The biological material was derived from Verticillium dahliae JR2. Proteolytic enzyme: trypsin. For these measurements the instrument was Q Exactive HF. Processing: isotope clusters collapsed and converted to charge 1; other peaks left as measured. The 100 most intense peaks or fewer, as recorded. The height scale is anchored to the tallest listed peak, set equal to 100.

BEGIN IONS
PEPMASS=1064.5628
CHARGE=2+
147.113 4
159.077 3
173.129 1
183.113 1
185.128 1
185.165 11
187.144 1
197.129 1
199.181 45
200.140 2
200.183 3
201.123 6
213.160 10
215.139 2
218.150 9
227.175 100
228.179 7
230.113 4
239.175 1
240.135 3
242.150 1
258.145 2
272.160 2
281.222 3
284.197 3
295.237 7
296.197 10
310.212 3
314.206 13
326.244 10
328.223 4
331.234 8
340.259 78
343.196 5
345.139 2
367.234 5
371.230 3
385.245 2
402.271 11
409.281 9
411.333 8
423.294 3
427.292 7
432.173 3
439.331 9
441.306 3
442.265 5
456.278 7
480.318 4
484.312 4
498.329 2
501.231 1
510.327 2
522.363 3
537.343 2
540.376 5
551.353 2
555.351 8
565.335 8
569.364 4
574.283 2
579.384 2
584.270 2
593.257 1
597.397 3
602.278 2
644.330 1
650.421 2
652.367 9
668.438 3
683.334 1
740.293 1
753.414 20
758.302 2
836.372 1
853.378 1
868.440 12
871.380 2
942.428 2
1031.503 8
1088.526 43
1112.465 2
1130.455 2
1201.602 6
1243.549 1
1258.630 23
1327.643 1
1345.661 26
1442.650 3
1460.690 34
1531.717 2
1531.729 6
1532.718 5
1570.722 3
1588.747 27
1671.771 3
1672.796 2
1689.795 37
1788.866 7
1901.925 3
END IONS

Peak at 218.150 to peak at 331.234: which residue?
The separation is 113.084, consistent with leucine or isoleucine (L/I) at residue mass 113.084.

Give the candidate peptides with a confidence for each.
#1 IILVTGAN[+0.9840]SGIGYDTSYALAK - very strong

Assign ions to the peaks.
227.175 b2, 340.259 b3, 199.181 a2, 1088.526 y10, 1689.795 y17, 1460.690 y14, 1588.747 y16, 1345.661 y13, 1258.630 y12, 753.414 y7, 314.206 y3-NH3, 868.440 y8, 185.165 internal LV-CO, 402.271 y4, 213.160 internal LV, 326.244 internal ILV, 218.150 y2, 439.331 b4, 652.367 y6, 565.335 y5, 331.234 y3, 411.333 a4, 1031.503 y9, 1788.866 y18, 427.292 internal ILVT, 228.179 b2 13C, 1531.729 y15, 201.123 y2-NH3, 1201.602 y11, 540.376 b5, 147.113 y1, 230.113 internal TGA, 200.183 a2 13C, 668.438 b7, 597.397 b6, 371.230 internal LVTG, 522.363 b5-H2O, 240.135 internal VTG-H2O, 1671.771 y17-H2O, 159.077 internal TG, 345.139 internal TGAN[+0.9840], 258.145 internal VTG, 385.245 y4-NH3, 650.421 b7-H2O, 200.140 y2-H2O, 579.384 b6-H2O, 1327.643 y13-H2O, 185.128 internal AL

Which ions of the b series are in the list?
b2, b3, b4, b5, b6 and b7.

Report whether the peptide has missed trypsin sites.
Count: 0.

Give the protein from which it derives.
Short chain dehydrogenase (BJF96_g10302, A0AA45AH17), residues 7 to 27.

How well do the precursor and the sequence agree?
Error +0.5 ppm vs. calculated m/z 1064.5623.